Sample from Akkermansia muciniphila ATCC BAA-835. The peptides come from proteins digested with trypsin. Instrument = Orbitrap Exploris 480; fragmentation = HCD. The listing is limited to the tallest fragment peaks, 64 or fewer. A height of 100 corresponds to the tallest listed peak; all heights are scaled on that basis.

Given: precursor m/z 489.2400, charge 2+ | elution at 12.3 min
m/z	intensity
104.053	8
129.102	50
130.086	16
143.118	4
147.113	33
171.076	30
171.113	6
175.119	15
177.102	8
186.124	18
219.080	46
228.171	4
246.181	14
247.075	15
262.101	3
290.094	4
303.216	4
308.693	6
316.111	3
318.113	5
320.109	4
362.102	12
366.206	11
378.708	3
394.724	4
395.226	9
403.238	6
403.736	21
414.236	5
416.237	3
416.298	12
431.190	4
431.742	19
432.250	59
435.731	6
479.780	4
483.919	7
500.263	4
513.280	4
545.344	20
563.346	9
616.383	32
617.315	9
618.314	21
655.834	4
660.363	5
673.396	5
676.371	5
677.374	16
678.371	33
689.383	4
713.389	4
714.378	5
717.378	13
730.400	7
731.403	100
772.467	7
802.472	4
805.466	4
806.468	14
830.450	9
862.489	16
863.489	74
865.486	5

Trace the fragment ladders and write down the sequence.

From precursor m/z 489.2400 and charge 2+, the neutral mass comes to 976.465 Da.

The y ions, taken from the C-terminus, build up from water plus a proton (19.018):
y1 175.119: +156.101 = R
y2 303.216: +128.097 = K
y3 416.298: +113.082 = L/I
y4 545.344: +129.046 = E
y5 616.383: +71.039 = A
y6 731.403: +115.020 = D
Last y ion to whole peptide (MH+): 246.07 = a gap (could be D + M, in either order)

The b-ion series, read from the N-terminus, with a start of 1.007 (one proton):
b2 247.075: +246.068 = a gap (could be D + M, in either order)
b3 362.102: +115.027 = D

Putting the steps together: (246.068 Da)DAELKR. This is not a full sequence. Read L as L or I.

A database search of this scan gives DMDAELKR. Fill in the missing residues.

246.068 Da is DM, whose residues add up to 246.067.
Peptide mass: 976.465 Da (calculated).

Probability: 99%
Identified fragments:
175.119,y1
303.216,y2
416.298,y3
545.344,y4
616.383,y5
308.693,y5(2+)
731.403,y6
366.206,y6(2+)
247.075,b2
362.102,b3
713.389,y6-H2O
714.378,y6-NH3
219.080,a2
318.113,int(MDA)
104.053,imm. M